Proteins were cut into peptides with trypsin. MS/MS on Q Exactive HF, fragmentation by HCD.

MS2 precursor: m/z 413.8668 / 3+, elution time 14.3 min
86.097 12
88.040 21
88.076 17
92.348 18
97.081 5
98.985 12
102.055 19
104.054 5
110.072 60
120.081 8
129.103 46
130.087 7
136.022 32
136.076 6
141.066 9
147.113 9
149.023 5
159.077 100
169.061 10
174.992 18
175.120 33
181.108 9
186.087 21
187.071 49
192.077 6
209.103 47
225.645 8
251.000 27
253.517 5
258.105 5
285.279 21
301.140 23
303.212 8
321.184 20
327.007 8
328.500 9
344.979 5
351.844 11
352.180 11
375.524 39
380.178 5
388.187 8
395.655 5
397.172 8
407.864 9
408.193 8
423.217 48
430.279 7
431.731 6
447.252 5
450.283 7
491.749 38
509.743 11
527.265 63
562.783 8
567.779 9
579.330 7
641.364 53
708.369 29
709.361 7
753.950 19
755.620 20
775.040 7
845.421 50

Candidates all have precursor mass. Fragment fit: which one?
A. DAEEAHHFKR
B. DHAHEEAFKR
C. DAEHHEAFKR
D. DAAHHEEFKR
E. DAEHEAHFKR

D
Per candidate, the matched b and y ions number 8 for A, 6 for B, 8 for C, 14 for D and 8 for E.

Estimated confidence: confident, 99%
Matched peaks: 88.040 is a1+, 102.055 is Imm-E, 110.072 is Imm-H, 120.081 is Imm-F, 159.077 is a2+, 169.061 is b2-H2O+, 175.120 is y1+, 181.108 is AH-CO internal, 187.071 is b2+, 209.103 is AH internal, 225.645 is y3++, 258.105 is b3+, 303.212 is y2+, 351.844 is y8+++, 352.180 is y8+++ isotope, 375.524 is y9+++, 395.655 is b7++, 407.864 is prec-H2O+++, 408.193 is prec-NH3+++, 423.217 is y6++, 450.283 is y3+, 491.749 is y7++, 527.265 is y8++, 562.783 is y9++, 579.330 is y4+, 708.369 is y5+, 845.421 is y6+